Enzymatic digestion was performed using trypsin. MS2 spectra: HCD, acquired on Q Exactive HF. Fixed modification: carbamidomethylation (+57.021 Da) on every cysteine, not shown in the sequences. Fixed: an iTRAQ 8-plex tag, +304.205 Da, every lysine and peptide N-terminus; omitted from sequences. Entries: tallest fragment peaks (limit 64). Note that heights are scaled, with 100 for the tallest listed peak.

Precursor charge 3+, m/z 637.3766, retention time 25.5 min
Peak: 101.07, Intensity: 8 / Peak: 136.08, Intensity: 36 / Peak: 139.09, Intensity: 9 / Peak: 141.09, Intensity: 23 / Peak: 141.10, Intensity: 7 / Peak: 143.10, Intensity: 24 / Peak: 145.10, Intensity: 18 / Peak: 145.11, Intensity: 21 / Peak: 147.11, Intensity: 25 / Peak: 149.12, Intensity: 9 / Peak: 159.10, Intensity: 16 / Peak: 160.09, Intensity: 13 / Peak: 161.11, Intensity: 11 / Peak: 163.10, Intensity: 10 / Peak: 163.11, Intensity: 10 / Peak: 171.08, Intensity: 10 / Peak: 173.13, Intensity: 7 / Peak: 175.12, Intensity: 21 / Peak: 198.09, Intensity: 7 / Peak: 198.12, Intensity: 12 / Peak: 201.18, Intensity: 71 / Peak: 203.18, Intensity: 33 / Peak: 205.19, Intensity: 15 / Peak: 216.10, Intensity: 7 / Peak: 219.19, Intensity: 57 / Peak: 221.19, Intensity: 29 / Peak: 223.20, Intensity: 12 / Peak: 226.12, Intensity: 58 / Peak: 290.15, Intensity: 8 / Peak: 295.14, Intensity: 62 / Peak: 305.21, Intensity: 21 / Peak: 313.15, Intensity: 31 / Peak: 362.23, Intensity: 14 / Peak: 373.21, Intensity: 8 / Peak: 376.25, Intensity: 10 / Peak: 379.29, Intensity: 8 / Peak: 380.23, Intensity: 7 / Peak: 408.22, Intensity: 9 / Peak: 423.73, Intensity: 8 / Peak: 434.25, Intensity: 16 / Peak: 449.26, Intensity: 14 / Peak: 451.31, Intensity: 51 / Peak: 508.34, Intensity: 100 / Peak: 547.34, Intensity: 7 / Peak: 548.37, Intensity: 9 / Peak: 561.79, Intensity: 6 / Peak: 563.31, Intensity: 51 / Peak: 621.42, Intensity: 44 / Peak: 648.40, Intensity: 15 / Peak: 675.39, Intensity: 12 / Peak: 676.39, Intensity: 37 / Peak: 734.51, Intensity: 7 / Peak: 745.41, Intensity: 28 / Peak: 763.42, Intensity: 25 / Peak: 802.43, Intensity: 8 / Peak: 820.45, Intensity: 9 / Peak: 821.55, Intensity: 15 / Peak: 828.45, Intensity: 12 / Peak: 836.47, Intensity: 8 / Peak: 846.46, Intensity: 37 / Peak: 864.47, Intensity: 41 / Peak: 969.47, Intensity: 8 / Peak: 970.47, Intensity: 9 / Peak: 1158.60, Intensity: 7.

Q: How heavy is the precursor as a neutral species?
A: Taking the proton mass 1.00728 off the m/z and then multiplying by 3 gives 1909.108 Da.

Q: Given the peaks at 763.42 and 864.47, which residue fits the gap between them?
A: Here the gap is 101.05, a match for threonine (T) with its residue mass of 101.05.

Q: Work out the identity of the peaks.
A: immonium Q at 101.07; int. PQS-H2O at 295.14; tag ion at 305.21; int. PQS at 313.15; b1 at 362.23; b2 at 449.26; y1 at 451.31; y2 at 508.34; b3 at 563.31; y3 at 621.42; a4 at 648.40; b4 at 676.39; y4 at 734.51; b5-H2O at 745.41; b5 at 763.42; a6 at 836.47; b6-H2O at 846.46; b6 at 864.47; b9-H2O at 1158.60

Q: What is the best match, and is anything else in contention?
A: GSNLSTPQSLIGK
ID confidence: very strong

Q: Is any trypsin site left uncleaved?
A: The peptide contains none.